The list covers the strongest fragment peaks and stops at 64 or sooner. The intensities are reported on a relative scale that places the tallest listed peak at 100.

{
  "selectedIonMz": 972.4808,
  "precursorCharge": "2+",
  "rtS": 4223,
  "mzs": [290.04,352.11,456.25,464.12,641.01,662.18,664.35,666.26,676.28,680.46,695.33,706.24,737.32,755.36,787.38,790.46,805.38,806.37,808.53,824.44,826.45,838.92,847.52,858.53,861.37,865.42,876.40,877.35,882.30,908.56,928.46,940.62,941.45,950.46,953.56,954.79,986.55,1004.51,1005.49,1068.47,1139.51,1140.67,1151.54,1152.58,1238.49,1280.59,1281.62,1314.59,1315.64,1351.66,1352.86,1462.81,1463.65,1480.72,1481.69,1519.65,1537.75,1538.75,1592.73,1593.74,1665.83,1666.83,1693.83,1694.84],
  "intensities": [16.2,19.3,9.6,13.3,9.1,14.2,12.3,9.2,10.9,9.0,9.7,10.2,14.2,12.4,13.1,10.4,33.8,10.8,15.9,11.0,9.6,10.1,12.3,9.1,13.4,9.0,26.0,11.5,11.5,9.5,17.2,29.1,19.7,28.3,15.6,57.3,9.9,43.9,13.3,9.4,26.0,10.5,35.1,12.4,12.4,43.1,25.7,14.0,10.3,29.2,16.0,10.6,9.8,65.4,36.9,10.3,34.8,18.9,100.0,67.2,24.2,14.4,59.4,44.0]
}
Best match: HLTPEQVAQFEAEGKPY (confidence 0.99)
Elemental formula: C88H130N22O28; Theoretical neutral mass: 1942.9425 Da; Explained intensity: 68%; Bond coverage: 12 of 16; Termini: one end was not made by the enzyme; Order not fixed by the main ion series: H1-L2, P4-Q6, P16-Y17
Identified fragments: 352.11 b3, 464.12 y4, 641.01 b11(2+), 664.35 y6, 676.28 b12(2+), 706.24 b6, 787.38 b7-H2O, 805.38 b7, 806.37 b7 isotope, 847.52 y15(2+), 876.40 b8, 877.35 b8 isotope, 986.55 b9-H2O, 1004.51 b9, 1005.49 b9 isotope, 1068.47 y9, 1139.51 y10, 1140.67 y10 isotope, 1151.54 b10, 1152.58 b10 isotope, 1238.49 y11, 1280.59 b11, 1281.62 b11 isotope, 1351.66 b12, 1480.72 b13, 1481.69 b13 isotope, 1519.65 b14-H2O, 1537.75 b14, 1538.75 b14 isotope, 1592.73 y14, 1593.74 y14 isotope, 1665.83 b15, 1666.83 b15 isotope, 1693.83 y15, 1694.84 y15 isotope

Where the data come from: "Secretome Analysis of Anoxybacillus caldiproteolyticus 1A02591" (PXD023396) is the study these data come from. In terms of species, the sample is from Thermaerobacillus caldiproteolyticus. Digestion of the proteins employed trypsin. The measurements used LTQ Orbitrap Elite as the mass spectrometer and CID for fragmentation. Expect fragment mass errors of up to 0.5 m/z.